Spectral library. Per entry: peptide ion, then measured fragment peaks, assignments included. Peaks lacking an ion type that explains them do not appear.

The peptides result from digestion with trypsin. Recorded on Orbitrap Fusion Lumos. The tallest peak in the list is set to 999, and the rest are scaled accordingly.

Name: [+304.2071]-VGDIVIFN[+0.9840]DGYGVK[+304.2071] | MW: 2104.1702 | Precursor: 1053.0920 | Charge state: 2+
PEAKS
(305.21 175) tag ion
(376.29 176) a1
(385.21 40) internal-GDIV
(404.28 483) b1
(451.32 661) y1
(461.30 83) b2
(550.39 98) y2
(576.33 999) b3
(607.41 384) y3
(661.42 58) a4
(689.41 705) b4
(760.49 98) a5
(770.47 107) y4
(788.48 900) b5
(827.49 637) y5
(873.57 57) a6
(901.57 668) b6
(942.52 505) y6
(1020.64 50) a7
(1044.08 89) parent-H2O++
(1048.64 302) b7
(1057.54 609) y7
(1163.66 212) b8
(1204.62 407) y8
(1278.69 219) b9
(1317.70 271) y9
(1335.71 45) b10
(1416.77 113) y10
(1498.77 73) b11
(1529.85 110) y11
(1555.79 66) b12
(1626.86 36) y12-H2O
(1654.87 70) b13
(1701.90 104) y13
Conf.: 99%

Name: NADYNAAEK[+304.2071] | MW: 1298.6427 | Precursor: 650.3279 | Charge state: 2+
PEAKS
(158.09 191) a2
(169.06 166) b2-NH3
(186.09 573) b2
(251.10 143) internal-DY-CO
(278.11 80) internal-YN
(279.10 121) internal-DY
(284.09 160) b3-NH3
(301.11 317) b3
(305.21 206) tag ion
(349.15 118) internal-YNA
(393.14 151) internal-DYN
(451.32 999) y1
(464.18 165) b4
(561.19 84) b5-NH3
(562.35 100) y2-H2O
(580.36 974) y2
(632.23 92) b6-NH3
(722.44 603) y4
(819.46 103) y5-NH3
(836.48 410) y5
(999.54 108) y6
Conf.: 99%

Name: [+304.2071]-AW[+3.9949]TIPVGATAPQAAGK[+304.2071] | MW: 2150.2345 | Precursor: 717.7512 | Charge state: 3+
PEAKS
(226.12 313) internal-PQ
(254.15 112) internal-PVG
(297.15 209) internal-APQ
(305.21 95) tag ion
(325.19 114) internal-PVGA
(368.19 96) internal-APQA
(376.25 91) b1
(429.75 48) y6-NH3++
(438.27 305) y6++
(451.32 259) y1
(497.27 51) internal-PVGATA
(508.34 559) y2
(566.32 144) b2
(579.38 561) y3
(639.38 57) a3
(649.36 153) b3-H2O
(650.42 481) y4
(667.37 561) b3
(752.46 165) a4
(762.45 277) b4-H2O
(780.45 999) b4
(875.52 643) y6
(946.56 43) y7
(976.57 70) b6
(977.58 73) b6 isotope
Conf.: 90%

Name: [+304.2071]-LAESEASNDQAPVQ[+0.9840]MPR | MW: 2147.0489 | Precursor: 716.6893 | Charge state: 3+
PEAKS
(255.15 97) y2-NH3
(272.17 260) y2
(305.21 163) tag ion
(317.11 100) internal-SND
(364.69 175) y6++
(403.21 310) y3
(418.30 334) b1
(489.34 251) b2
(532.25 202) y4
(618.38 445) b3
(631.33 109) y5
(687.40 212) b4-H2O
(705.41 290) b4
(728.38 999) y6
(799.41 345) y7
(806.46 70) a5
(834.45 615) b5
(905.49 266) b6
(927.48 158) y8
(974.51 94) b7-H2O
(992.52 114) b7
(1042.50 107) y9
(1156.55 92) y10
Conf.: 98%

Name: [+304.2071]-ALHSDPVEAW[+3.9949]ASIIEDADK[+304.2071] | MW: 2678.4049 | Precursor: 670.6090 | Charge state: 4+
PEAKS
(326.17 77) internal-PVE
(376.25 61) b1
(405.73 75) b5-H2O++
(414.73 409) b5++
(451.32 469) y1
(463.26 181) b6++
(489.33 77) b2
(512.79 423) b7++
(566.35 519) y2
(577.31 999) b8++
(612.83 609) b9++
(626.39 88) b3
(637.38 215) y3
(707.87 496) b10++
(743.38 236) b11++
(752.41 454) y4
(777.90 593) b12-H2O++
(786.90 172) b12++
(828.45 381) b5
(863.44 106) y5-H2O
(881.45 303) y5
Conf.: 90%